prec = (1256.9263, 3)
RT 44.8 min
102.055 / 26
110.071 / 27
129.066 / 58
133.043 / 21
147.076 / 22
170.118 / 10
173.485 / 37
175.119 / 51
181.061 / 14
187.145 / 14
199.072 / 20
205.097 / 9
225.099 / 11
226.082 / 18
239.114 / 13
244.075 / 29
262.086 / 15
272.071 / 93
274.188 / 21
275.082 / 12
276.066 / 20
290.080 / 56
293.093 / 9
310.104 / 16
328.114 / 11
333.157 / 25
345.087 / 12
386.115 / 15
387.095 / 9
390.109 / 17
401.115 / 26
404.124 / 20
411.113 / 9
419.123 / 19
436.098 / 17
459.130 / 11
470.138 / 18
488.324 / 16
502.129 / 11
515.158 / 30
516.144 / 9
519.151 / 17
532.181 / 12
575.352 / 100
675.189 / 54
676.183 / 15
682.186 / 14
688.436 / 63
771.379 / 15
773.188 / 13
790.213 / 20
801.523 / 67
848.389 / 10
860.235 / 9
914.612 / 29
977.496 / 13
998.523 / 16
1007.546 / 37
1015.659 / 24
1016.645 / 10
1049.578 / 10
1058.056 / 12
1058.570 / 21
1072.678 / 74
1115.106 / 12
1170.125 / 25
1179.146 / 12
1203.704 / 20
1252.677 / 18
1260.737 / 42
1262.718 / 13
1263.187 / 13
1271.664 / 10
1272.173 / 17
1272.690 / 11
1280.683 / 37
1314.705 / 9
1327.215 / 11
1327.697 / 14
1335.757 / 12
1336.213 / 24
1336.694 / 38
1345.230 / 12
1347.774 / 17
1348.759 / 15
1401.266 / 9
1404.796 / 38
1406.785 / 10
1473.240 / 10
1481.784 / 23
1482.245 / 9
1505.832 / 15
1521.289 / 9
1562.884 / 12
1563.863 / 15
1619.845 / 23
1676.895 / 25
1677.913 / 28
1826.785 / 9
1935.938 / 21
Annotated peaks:
y(1)+ +R 175.119
y(2)+ +V 274.188
y(3)+ +K[+86.0368] 488.324
y(4)+ +S 575.352
y(5)+ +I 688.436
y(6)+ +L 801.523
y(7)+ +L 914.612
y(8)+ +T 1015.659
y(9)+ +G 1072.678
y(10)+ +M 1203.704
y(11)+ +G 1260.737
y(12)+ +S 1347.774
y(13)+ +G 1404.796
y(14)+ +T 1505.832
y(15)+ +G 1562.884
y(17)+ +GG 1676.895
y(20)++ +HSL 1007.546
y(21)++ +T 1058.056
y(25)++ 1280.683
y(27)++ +LQ 1401.266
b(2)+ +EC[+57.0215] 290.080
b(3)+ +E 419.123
y(20)-H2O++ 998.523
y(23)-NH3++ 1170.125
y(25)-H2O++ 1271.664
y(25)-NH3++ 1272.173
y(26)-NH3++ 1336.213
b(2)-H2O+ 272.071
b(3)-H2O+ 401.115
b(4)-H2O+ 515.158
b(4)-NH3+ 516.144
b(5)-H2O+ 675.189
b(5)-NH3+ 676.183
b(6)-H2O+ 790.213
a(1)+ 102.055
a(2)+ 262.086
GF internal 205.097
HS internal 225.099
TH internal 239.114
NC[+57.0215] internal 275.082
C[+57.0215]D internal 276.066
QGF internal 333.157
C[+57.0215]EN-H2O internal 386.115
NC[+57.0215]D internal 390.109
C[+57.0215]EN internal 404.124
C[+57.0215]DC[+57.0215] internal 436.098
ENC[+57.0215]D internal 519.151
immonium H 110.071
immonium C(cam) 133.043
y(17)+ iso1 1677.913
Best candidate: EC[+57.0215]ENC[+57.0215]DC[+57.0215]LQGFQLTHSLGGGTGSGMGTLLISK[+86.0368]VR (very likely)
Modifications: carbamidomethylation on C2, carbamidomethylation on C5, carbamidomethylation on C7 and hydroxyisobutyrylation on K32
Theoretical neutral mass: 3767.7376 Da
Protein match: Tubulin beta-3 chain (Tubb3, Q9ERD7)
Taxon: Mus musculus
Residues whose order the peaks leave open: E1-C2, N4-C7, L8-Q9, G10-L13, H15-L17

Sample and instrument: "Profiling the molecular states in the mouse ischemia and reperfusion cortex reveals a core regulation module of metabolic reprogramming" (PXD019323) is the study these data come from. Sample origin: Mus musculus. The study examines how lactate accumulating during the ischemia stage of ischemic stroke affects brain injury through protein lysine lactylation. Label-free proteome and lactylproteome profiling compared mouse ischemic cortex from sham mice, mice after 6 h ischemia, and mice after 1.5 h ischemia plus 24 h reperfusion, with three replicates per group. Brain tissue lysed in 8 M urea, reduced, alkylated, trypsin digested; lactylpeptides enriched with pan anti-lactyllysine antibody beads; nanoLC (EASY-nLC 1000, 15 cm C18) on Q Exactive Plus, DDA top 12. Proteins were subjected to digestion with trypsin. MS/MS on Q Exactive Plus, fragmentation by HCD.